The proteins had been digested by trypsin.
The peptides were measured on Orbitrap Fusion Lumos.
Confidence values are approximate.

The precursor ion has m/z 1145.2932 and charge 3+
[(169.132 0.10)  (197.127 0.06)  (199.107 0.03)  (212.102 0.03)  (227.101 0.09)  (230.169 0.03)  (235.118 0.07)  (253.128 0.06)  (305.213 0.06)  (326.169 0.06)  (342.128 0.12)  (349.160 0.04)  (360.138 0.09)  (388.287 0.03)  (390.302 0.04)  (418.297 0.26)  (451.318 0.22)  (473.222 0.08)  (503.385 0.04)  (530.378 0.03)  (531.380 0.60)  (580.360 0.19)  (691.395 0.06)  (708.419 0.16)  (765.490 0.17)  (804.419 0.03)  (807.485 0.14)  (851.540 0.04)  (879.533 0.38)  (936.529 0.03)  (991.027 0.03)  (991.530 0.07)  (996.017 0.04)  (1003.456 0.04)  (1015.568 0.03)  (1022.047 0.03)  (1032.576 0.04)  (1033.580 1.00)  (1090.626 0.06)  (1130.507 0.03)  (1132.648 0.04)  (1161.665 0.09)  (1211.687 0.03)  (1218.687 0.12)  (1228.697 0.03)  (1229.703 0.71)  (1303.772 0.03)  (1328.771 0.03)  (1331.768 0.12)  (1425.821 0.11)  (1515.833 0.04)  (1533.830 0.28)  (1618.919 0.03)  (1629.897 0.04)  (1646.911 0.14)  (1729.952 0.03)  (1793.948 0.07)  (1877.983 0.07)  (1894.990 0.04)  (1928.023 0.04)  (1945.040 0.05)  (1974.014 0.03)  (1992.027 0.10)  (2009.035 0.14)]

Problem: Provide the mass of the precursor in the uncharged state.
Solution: 3432.858 Da, where the mass equals 3 times (m/z − 1.00728).

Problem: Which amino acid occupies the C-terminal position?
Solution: The residue is lysine (K).

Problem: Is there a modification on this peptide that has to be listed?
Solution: Yes. Present: a TMTpro tag on the N-terminus, oxidation on M14 and a TMTpro tag on K26.

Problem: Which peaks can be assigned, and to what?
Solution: {"y1+": 451.318, "y2+": 580.360, "y3+": 708.419, "y4+": 807.485, "y5+": 936.529, "y6+": 1033.580, "y7+": 1132.648, "y8+": 1229.703, "y9+": 1328.771, "y10+": 1425.821, "b1+": 418.297, "b2+": 531.380, "b4+": 765.490, "b5+": 879.533, "b7+": 1090.626, "b8+": 1161.665, "b9+": 1218.687, "b10+": 1331.768, "b12+": 1533.830, "b13+": 1646.911, "b14+": 1793.948, "b15+": 1894.990, "b16+": 2009.035, "y3-NH3+": 691.395, "y6-H2O+": 1015.568, "y8-H2O+": 1211.687, "b13-NH3+": 1629.897, "b14-CH4SO+": 1729.952, "b15-NH3+": 1877.983, "b16-CH4SO+": 1945.040, "b16-H2O++": 996.017, "a1+": 390.302, "a2+": 503.385, "a5+": 851.540, "a10+": 1303.772, "a13+": 1618.919, "int(PV-CO)": 169.132, "int(PV)": 197.127, "int(PE-CO)": 199.107, "int(NP)": 212.102, "int(PE)": 227.101, "int(PH)": 235.118, "int(VPE)": 326.169, "int(PHN)": 349.160, "tag ion": 305.213}

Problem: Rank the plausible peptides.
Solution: [+304.2071]-LIPHNPNAGLSDLM[+15.9949]TNPVPVPEVQEK[+304.2071] [99%]